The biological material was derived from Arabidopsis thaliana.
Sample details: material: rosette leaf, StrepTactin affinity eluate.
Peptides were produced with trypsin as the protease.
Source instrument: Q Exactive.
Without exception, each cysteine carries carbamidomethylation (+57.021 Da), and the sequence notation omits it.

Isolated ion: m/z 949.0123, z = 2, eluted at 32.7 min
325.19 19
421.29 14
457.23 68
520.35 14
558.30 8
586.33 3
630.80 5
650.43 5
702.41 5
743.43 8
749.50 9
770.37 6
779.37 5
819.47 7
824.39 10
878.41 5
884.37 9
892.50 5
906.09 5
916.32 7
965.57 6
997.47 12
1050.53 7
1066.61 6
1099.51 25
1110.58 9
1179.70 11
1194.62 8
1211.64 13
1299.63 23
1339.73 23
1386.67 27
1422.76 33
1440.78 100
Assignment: TKPPLIVSETLCTPGVAN - high, 90%
Elemental formula: C83H141N21O27S
Theoretical neutral mass: 1896.0026 Da
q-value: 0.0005
Observed mass: 1896.010 Da
Labelled peaks: 1440.78 (b13); 457.23 (y5); 1422.76 (b13-H2O); 1339.73 (b12); 520.35 (int(PPLIV)); 1179.70 (b11); 749.50 (b7); 558.30 (y6); 1066.61 (b10); 965.57 (b9); 650.43 (b6)